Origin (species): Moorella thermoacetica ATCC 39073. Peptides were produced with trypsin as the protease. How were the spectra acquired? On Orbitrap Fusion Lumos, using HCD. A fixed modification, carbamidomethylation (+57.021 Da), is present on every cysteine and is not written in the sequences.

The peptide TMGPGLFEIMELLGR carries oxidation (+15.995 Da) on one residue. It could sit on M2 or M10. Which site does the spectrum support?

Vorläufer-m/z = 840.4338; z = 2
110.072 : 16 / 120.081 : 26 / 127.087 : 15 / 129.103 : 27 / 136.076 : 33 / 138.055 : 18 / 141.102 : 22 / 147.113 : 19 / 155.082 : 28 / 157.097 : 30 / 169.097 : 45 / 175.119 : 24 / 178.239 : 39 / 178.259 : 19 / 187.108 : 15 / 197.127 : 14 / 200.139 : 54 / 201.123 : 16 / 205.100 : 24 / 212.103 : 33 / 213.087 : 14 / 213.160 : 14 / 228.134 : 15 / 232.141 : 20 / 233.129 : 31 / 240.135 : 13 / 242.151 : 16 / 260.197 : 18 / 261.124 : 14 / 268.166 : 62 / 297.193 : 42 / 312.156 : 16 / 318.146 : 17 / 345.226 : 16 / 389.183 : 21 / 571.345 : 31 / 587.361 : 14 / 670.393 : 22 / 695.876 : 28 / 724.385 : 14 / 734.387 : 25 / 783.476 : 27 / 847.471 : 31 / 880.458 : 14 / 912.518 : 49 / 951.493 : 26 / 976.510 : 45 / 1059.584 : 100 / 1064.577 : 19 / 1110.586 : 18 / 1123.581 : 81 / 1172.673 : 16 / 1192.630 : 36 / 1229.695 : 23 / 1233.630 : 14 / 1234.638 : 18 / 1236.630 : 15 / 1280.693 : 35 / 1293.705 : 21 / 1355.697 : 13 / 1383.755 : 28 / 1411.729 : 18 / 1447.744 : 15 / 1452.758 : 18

A modification at M10 accounts for y7 at 847.471, y8 at 976.510 and y9 at 1123.581, whereas one at M2 does not. It sits on M10: TMGPGLFEIM(ox)ELLGR.

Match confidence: fairly confident, 90%
Fragment assignments:
120.081,imm. F
175.119,y1
205.100,a2
212.103,internal GPG
232.141,y2
268.166,internal PGL
345.226,y3
670.393,y6-CH4SO
695.876,y12 2+
724.385,y13 2+
734.387,y6
783.476,y7-CH4SO
847.471,y7
912.518,y8-CH4SO
976.510,y8
1059.584,y9-CH4SO
1123.581,y9
1172.673,y10-CH4SO
1229.695,y11-CH4SO
1293.705,y11
Probably mixed in: NIPYGAIAFWTLADK, charge 2, m/z 840.44; its peaks: y1 147.113, b2 228.134, y7 880.458, y8 951.493, y9 1064.577, y12 1355.697, y13 1452.758